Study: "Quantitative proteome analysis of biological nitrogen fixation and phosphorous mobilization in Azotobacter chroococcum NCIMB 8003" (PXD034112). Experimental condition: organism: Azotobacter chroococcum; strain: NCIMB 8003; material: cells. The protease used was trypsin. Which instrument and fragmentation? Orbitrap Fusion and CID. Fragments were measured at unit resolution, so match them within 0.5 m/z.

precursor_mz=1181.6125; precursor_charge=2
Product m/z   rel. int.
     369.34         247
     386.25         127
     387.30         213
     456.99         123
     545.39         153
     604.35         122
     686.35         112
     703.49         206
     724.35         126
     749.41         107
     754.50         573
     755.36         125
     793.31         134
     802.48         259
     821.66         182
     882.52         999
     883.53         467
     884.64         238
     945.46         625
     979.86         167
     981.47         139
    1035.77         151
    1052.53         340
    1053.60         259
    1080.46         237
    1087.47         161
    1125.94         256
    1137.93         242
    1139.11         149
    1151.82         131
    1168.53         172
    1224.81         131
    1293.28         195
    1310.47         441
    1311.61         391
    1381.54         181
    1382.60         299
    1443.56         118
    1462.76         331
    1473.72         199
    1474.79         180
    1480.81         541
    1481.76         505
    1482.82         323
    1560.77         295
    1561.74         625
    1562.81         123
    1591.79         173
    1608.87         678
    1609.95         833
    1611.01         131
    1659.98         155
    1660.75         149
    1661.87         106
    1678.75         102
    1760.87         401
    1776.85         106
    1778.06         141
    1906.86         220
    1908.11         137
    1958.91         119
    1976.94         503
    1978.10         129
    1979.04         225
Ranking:
  ASVTDKTVSYEEAVKPAEAPQAA: 99%
Modified residues: none | Elemental formula: C102H164N26O38 | Calculated mass: 2361.1700 Da | Mass error: +17.1 ppm | Backbone bonds with an ion: 10 of 22 | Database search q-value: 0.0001
Peak assignments:
ion	m/z
y4	386.25
b7-NH3	686.35
b7	703.49
y8	754.50
y8 isotope	755.36
b8	802.48
y16-H2O++	821.66
y9	882.52
y9 isotope	883.53
y18++	945.46
y10	981.47
b10 or y11	1052.53
y13 or b12	1310.47
b13	1381.54
b14-H2O	1462.76
y14	1473.72
y14 isotope	1474.79
b14	1480.81
b14 isotope	1481.76
y15	1560.77
b15-NH3	1591.79
b15	1608.87
b15 isotope	1609.95
y16	1659.98
y17	1760.87
b17	1776.85
b19-H2O	1958.91
b19	1976.94
b19 isotope	1978.10